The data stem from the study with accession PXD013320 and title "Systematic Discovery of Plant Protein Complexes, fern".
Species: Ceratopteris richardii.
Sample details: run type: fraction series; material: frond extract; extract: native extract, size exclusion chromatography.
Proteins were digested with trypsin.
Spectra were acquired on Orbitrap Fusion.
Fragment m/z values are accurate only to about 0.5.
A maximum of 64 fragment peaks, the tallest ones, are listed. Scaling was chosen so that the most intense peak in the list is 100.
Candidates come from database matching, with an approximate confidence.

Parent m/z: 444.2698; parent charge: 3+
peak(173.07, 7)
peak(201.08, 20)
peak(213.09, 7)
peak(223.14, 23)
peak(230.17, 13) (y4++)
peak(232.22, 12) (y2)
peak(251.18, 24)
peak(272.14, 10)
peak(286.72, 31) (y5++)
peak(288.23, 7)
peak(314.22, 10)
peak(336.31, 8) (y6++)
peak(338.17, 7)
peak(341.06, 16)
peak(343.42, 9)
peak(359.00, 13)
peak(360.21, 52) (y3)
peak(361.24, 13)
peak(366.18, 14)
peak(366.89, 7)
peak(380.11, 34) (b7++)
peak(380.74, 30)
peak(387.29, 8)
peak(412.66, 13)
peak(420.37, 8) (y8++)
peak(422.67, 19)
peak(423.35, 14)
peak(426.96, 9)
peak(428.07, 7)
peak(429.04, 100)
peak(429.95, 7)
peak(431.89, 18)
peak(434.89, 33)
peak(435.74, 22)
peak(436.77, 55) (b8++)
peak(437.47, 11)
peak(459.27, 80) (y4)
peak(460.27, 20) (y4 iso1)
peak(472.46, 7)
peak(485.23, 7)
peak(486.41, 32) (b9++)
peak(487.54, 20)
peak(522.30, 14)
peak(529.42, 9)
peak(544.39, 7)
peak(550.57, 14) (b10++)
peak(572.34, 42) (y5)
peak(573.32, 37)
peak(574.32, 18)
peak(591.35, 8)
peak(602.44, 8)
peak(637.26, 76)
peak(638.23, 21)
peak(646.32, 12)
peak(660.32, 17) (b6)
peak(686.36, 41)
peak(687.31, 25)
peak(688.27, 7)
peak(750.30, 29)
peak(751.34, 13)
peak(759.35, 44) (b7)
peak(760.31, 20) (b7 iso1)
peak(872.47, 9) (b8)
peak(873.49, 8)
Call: IQHIPAVIVQGR (99%)
Monoisotopic mass: 1329.7881 Da
Precursor mass error: -0.4 ppm
Explained intensity: 37%
Protein match: Proline iminopeptidase (KP509_26G033100, A0A8T2RM36)
Residues: 324-335
Neutral mass: 1329.788 Da